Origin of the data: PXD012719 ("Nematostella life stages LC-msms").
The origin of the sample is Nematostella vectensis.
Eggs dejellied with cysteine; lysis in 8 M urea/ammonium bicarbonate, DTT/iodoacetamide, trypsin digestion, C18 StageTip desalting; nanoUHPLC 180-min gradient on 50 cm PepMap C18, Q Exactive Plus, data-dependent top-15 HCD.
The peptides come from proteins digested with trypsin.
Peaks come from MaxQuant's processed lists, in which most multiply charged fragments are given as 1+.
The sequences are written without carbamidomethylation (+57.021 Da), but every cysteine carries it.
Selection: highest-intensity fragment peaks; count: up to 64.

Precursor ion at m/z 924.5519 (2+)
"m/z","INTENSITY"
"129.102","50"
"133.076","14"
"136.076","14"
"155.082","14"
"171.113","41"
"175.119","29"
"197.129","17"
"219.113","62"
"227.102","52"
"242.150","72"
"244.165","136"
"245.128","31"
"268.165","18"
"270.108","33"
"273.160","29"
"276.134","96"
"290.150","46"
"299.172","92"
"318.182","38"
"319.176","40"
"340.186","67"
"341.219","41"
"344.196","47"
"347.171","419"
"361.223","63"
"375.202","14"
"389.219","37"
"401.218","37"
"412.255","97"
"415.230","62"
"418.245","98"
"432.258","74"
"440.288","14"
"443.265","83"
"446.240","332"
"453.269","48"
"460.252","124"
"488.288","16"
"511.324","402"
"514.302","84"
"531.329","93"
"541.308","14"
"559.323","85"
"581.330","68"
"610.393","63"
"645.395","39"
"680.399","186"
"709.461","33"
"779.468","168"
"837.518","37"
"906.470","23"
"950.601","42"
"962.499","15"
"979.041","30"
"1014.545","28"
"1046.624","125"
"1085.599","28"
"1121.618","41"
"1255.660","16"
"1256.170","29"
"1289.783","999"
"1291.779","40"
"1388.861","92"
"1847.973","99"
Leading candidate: IGAFAVPEIIQVVPGLPK, near certain, 99%
Theoretical neutral mass: 1847.0921 Da | Share of listed intensity explained: 67% | Cleavages seen: 11 of 17 | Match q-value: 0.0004 | Protein's organism: Nematostella vectensis | Observed mass: 1847.089 Da
Assigned peaks: {"1289.783": "y12", "347.171": "int(GAFA)", "511.324": "y5", "680.399": "int(PEIIQV)", "244.165": "y2", "460.252": "b5", "276.134": "int(GAF)", "531.329": "a6", "1388.861": "y13", "559.323": "b6", "432.258": "a5", "242.150": "b3", "581.330": "int(PEIIQ)", "340.186": "int(PEI)", "361.223": "a4", "610.393": "y6", "219.113": "int(AF)", "227.102": "int(PE)", "129.102": "y1-H2O", "453.269": "int(PEII)", "290.150": "int(AFA)", "950.601": "y9", "171.113": "b2", "341.219": "int(IQV)", "645.395": "y12++", "318.182": "int(FAV)", "837.518": "y8", "389.219": "b4", "709.461": "y7", "268.165": "int(AVP)", "197.129": "int(VP)", "541.308": "b6-H2O", "440.288": "int(IQVV)", "155.082": "int(PG)"}